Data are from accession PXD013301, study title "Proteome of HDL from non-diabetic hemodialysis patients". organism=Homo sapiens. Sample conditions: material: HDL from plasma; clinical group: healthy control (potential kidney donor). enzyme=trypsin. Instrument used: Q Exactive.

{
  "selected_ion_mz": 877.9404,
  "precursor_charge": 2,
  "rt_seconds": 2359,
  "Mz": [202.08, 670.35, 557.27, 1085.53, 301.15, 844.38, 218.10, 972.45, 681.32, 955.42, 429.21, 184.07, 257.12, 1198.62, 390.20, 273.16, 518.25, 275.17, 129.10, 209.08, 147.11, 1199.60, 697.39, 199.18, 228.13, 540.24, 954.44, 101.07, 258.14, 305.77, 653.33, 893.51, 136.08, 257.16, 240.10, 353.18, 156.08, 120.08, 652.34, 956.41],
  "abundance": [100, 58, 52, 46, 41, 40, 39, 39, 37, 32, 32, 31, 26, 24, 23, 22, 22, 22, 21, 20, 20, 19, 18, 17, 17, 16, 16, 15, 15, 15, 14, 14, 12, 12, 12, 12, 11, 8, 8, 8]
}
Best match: (cam)-SGVQQLIQYYQDQK - 0.70; or anything else - 0.30
Precursor neutral mass: 1753.866 Da
Matched peaks: b2+ = 202.08 | b6+ = 670.35 | b5+ = 557.27 | y8+ = 1085.53 | b3+ = 301.15 | y6+ = 844.38 | y7+ = 972.45 | y5+ = 681.32 | y7-NH3+ = 955.42 | b4+ = 429.21 | b2-H2O+ = 184.07 | int. QQ = 257.12 | y3+ = 390.20 | a3+ = 273.16 | y4+ = 518.25 | y2+ = 275.17 | y1-H2O+ = 129.10 | y1+ = 147.11 | int. VQ = 228.13 | b5-NH3+ = 540.24 | y7-H2O+ = 954.44 | Q immonium = 101.07 | y2-NH3+ = 258.14 | b6-NH3+ = 653.33 | Y immonium = 136.08 | y2-H2O+ = 257.16 | b6-H2O+ = 652.34